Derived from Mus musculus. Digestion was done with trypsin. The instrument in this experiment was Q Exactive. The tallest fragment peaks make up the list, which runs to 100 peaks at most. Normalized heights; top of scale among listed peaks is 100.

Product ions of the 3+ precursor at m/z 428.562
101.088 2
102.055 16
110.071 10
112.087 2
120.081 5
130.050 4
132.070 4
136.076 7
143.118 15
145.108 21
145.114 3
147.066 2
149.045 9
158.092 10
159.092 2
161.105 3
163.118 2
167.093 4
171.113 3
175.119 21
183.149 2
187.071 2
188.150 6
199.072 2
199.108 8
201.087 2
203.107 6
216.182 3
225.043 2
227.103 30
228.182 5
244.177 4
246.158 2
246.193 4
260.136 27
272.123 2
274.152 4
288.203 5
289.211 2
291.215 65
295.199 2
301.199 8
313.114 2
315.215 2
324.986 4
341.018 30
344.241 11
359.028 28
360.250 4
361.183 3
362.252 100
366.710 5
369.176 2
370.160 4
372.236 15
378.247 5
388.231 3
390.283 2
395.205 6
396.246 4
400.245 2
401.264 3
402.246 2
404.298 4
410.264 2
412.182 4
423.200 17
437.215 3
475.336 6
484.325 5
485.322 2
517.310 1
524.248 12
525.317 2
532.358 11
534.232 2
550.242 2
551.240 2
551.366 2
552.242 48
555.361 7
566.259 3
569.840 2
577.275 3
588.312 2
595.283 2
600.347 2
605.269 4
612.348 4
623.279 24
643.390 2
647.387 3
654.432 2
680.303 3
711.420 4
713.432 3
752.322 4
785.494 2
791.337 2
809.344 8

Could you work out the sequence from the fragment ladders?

Precursor m/z 428.562 at 3+ works out to 1282.664 Da neutral mass.

Starting from water plus a proton (19.018), the y series reads from the C-terminus:
y1 291.215: +272.197 = K(+144.10)
y2 362.252: +71.037 = A
y3 475.336: +113.084 = L/I
y4 532.358: +57.022 = G
Whole peptide (MH+) minus the last y ion: 751.31 = a gap that this step does not resolve

b series, reading in from the N-terminus, initial value a proton (1.007):
b1 260.136: +259.129 = D with the terminal +144.10
b2 423.200: +163.064 = Y
b3 552.242: +129.042 = E
b4 623.279: +71.037 = A
b5 752.322: +129.043 = E
b6 809.344: +57.022 = G
Spacing between the final b ion and MH+ minus water: 456.32 = a gap that this step does not resolve

Match: [iTRAQ4plex]-DYEAEGIAK[iTRAQ4plex], calculated mass 1282.665 Da. The steps do not tell L from I, so the letters chosen there are not shown by the ladders.

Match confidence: confident
Assignments: y1 291.215; y2 362.252; y3 475.336; y4 532.358; b1 260.136; b2 423.200; b3 552.242; b4 623.279; b5 752.322; b6 809.344; y2-H2O 344.241; y5-H2O 643.390; b3-H2O 534.232; b4-H2O 605.269; b6-H2O 791.337; a2 395.205; a3 524.248; a4 595.283; int(GI-CO) 143.118; int(GI) 171.113; int(EG) 187.071; int(EA) 201.087; immonium E 102.055; immonium Y 136.076; tag ion 145.108